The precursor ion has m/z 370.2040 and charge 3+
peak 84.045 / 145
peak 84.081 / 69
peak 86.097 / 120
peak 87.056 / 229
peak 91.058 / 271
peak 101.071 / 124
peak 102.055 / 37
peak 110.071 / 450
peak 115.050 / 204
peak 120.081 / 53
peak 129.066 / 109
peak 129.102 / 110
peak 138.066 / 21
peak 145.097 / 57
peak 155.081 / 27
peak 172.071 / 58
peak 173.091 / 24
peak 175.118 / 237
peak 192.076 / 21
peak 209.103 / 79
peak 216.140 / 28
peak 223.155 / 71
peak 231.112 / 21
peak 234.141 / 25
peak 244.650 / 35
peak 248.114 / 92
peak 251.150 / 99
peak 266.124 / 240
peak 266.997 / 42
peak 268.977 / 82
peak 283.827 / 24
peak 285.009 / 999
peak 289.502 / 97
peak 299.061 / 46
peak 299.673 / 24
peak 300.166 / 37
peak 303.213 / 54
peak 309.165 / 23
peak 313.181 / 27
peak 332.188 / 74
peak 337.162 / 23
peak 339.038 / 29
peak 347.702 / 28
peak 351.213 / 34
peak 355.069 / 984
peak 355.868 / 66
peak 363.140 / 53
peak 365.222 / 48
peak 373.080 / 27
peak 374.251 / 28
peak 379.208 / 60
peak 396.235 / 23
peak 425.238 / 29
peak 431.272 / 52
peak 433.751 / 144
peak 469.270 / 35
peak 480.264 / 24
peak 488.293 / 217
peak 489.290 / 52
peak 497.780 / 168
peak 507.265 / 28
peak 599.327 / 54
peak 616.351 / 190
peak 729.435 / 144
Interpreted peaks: imm(Q-NH3) 84.05; imm(K-NH3) 84.08; imm(L/I) 86.10; a1 87.06; imm(Q) 101.07; imm(H) 110.07; b1 115.05; b2 172.07; y1 175.12; y4 2+ 216.14; y5 2+ 244.65; int. GAH 266.12; y8 3+ 289.50; y6-NH3 2+ 300.17; y2 303.21; y9 3+ 313.18; y10 3+ 332.19; y7 2+ 365.22; y3 374.25; int. HLQ 379.21; y8-NH3 2+ 425.24; y4 431.27; y8 2+ 433.75; y9 2+ 469.27; y5 488.29; y10 2+ 497.78; y6-NH3 599.33; y6 616.35; y7 729.44
Assignment: (carb)-AGAHLQGGAKR 0.99
Molecular formula: C45H77N19O14 | Precursor error: +0.4 ppm | Bonds covered: 10 of 10 | Source protein: Glyceraldehyde-3-phosphate dehydrogenase (GAPDH, P04406) | Taxon: Homo sapiens | Neutral mass: 1107.590 Da | Order taken from the database: none

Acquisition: The sample was obtained from Homo sapiens. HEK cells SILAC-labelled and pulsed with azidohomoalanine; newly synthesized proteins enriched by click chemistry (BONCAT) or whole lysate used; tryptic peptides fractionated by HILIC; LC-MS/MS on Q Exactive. Sample details: material: cultured cells; fraction: HILIC fraction 14. Protease: trypsin. The technique used to fragment the peptides was HCD.